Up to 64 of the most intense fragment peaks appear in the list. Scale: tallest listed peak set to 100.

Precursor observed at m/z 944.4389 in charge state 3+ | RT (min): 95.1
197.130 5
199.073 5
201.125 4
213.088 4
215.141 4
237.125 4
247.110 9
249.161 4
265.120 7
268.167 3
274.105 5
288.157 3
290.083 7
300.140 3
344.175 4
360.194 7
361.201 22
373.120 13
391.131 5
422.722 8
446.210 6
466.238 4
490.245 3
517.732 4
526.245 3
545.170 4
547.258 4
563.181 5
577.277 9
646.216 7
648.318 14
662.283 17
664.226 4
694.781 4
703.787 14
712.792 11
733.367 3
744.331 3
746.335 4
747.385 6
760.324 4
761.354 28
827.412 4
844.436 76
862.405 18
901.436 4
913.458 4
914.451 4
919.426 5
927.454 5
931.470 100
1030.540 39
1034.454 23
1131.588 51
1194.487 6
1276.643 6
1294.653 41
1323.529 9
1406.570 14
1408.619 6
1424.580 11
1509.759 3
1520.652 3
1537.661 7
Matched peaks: 197.130 internal PV, 201.125 internal VT, 215.141 internal TL, 237.125 internal YT-CO, 247.110 internal YT-H2O, 265.120 internal YT, 268.167 internal PVA, 274.105 internal TGD, 288.157 internal TVS, 290.083 internal C(cam)E, 300.140 b2-NH3, 344.175 y2-NH3, 361.201 y2, 373.120 internal C(cam)ET-H2O, 391.131 internal C(cam)ET, 422.722 y7(2+), 446.210 b3, 466.238 y8(2+), 490.245 y3, 517.732 b9(2+), 547.258 b4, 577.277 y4, 648.318 y5, 662.283 b5, 703.787 b12-H2O(2+), 712.792 b12(2+), 744.331 b6-NH3, 747.385 y6, 760.324 b13-H2O(2+), 761.354 b6, 827.412 y7-NH3, 844.436 y7, 862.405 b7, 913.458 y8-H2O, 914.451 y8-NH3, 919.426 b8, 931.470 y8, 1030.540 y9, 1034.454 b9, 1131.588 y10, 1194.487 b10, 1276.643 y11-H2O, 1294.653 y11, 1323.529 b11, 1406.570 b12-H2O, 1424.580 b12, 1537.661 b13
Proposed peptide: K(cam)METDVTGDC(cam)ETLYTVSPVASEWR
Probability: 55%
Runners-up: (cam)-KMETDVTGDC(cam)ETLYTVSPVASEWR (confidence 10%); KM(cam)ETDVTGDC(cam)ETLYTVSPVASEWR (confidence 5%); none of these (confidence 30%)
The peaks do not settle the modification site.
Measured neutral mass: 2830.295 Da

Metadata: Sample from Bombyx mori. Enzyme: trypsin. Tandem mass spectra were obtained on Orbitrap Exploris 480 by means of HCD fragmentation.